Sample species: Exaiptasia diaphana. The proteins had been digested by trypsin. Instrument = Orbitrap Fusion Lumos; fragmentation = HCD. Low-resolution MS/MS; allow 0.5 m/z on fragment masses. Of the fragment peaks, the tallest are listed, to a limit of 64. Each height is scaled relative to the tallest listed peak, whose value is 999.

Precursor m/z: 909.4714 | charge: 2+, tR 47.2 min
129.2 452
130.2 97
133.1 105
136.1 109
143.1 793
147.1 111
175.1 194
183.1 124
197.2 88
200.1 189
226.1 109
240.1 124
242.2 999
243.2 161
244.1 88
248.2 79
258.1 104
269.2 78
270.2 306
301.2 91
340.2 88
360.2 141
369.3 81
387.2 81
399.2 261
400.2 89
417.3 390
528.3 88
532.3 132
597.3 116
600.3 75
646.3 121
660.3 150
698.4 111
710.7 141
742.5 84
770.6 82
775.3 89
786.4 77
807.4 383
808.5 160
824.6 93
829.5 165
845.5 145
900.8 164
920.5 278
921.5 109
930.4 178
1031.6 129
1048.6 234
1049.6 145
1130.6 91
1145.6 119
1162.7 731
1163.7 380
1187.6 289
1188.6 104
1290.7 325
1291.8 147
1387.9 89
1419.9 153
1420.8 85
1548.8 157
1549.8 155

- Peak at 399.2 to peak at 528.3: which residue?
  The peaks are 129.1 apart, matching glutamate (E) with residue mass 129.0.

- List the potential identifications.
  [Carbamidomethyl]-LVEEKNQLFQDLER
Est. probability: 0.85

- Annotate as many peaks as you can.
  143.1 -> a_1+; 175.1 -> y_1+; 242.2 -> a_2+; 270.2 -> b_2+; 399.2 -> b_3+; 417.3 -> y_3+; 528.3 -> b_4+; 532.3 -> y_4+; 660.3 -> y_5+; 742.5 -> a_6+; 807.4 -> y_6+; 808.5 -> y_6+ iso1; 824.6 -> y_13++; 900.8 -> prec-H2O++; 920.5 -> y_7+; 921.5 -> y_7+ iso1; 1048.6 -> y_8+; 1049.6 -> y_8+ iso1; 1145.6 -> y_9-NH3+; 1162.7 -> y_9+; 1163.7 -> y_9+ iso1; 1290.7 -> y_10+; 1291.8 -> y_10+ iso1; 1419.9 -> y_11+; 1420.8 -> y_11+ iso1; 1548.8 -> y_12+; 1549.8 -> y_12+ iso1

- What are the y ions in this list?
  y1, y3, y4, y5, y6, y7, y8, y9, y10, y11, y12 and y13.

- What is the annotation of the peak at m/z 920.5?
  It is y_7+ at m/z 920.5: the last 7 residues (LFQDLER), charge 1+.

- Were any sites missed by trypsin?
  Missed cleavage count: 1; located after K5.

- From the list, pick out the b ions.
  b2, b3 and b4.